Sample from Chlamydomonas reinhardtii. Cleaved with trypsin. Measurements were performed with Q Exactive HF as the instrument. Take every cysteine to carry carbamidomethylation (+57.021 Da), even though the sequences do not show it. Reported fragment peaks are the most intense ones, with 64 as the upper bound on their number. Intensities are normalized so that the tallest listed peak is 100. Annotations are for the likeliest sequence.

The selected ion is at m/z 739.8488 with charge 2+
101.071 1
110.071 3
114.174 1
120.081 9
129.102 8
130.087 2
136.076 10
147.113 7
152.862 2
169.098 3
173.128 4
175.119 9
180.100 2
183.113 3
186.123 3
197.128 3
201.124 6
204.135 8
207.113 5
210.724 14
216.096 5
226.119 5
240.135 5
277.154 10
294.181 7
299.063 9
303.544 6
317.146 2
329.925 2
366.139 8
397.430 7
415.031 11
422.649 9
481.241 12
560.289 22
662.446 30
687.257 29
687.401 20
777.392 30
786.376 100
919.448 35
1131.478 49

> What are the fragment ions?
110.071	imm(H)
120.081	imm(F)
129.102	y1-H2O
130.087	y1-NH3
147.113	y1
173.128	a2
183.113	b2-H2O
201.124	b2
277.154	y2-NH3
294.181	y2
560.289	y4
786.376	y6

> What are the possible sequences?
ISFTEDPEEHFK
Confidence: 0.90
Other candidates: nothing close

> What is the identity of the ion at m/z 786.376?
The peak at m/z 786.376 belongs to y6, i.e. the last 6 residues (PEEHFK), charge 1+.

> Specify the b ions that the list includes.
b2.

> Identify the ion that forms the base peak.
The peak at m/z 786.376 comes from y6, that is, the last 6 residues (PEEHFK), charge 1+.

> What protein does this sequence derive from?
Clathrin heavy chain (CHLRE_02g101400v5, A0A2K3E2B8), residues 730 to 741.